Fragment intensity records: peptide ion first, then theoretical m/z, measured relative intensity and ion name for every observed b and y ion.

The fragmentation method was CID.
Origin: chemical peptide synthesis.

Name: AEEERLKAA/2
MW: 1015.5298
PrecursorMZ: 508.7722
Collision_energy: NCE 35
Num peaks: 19
161.092 5 y2
201.087 14 b2
289.187 4 y3
308.140 1 b5 2+
330.130 4 b3
344.211 3 y6 2+
402.271 4 y4
408.732 32 y7 2+
428.730 26 b7 2+
459.172 3 b4
464.248 100 b8 2+
473.254 24 y8 2+
558.372 8 y5
615.273 7 b5
687.415 11 y6
728.357 20 b6
816.457 18 y7
856.452 25 b7
945.500 1 y8

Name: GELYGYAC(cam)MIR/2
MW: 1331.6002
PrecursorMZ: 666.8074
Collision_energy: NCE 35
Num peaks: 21
288.203 7 y2
300.155 19 b3
407.191 2 y6 2+
419.243 11 y3
463.219 18 b4
517.233 19 y8 2+
520.240 13 b5
573.775 46 y9 2+
579.274 32 y4
638.297 15 y10 2+
650.311 51 y5
683.304 19 b6
754.341 16 b7
813.375 25 y6
870.396 100 y7
914.371 8 b8
1033.459 43 y8
1045.412 11 b9
1146.543 4 y9
1158.496 21 b10
1275.586 1 y10

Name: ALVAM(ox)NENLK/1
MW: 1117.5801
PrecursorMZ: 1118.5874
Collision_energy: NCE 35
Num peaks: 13
355.234 2 b4
374.240 7 y3
502.269 6 b5
503.282 12 y4
616.312 2 b6
617.325 30 y5
745.355 23 b7
764.361 20 y6
835.398 49 y7
859.398 19 b8
934.466 24 y8
972.482 100 b9
1047.550 2 y9

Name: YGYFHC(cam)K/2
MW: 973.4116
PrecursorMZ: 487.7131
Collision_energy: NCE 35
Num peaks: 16
147.113 5 y1
221.092 31 b2
296.139 3 y4 2+
307.143 64 y2
334.645 1 b5 2+
377.671 85 y5 2+
384.155 42 b3
406.181 67 y6 2+
414.660 1 b6 2+
444.202 73 y3
531.224 5 b4
591.271 100 y4
668.283 50 b5
754.334 70 y5
811.356 66 y6
828.313 19 b6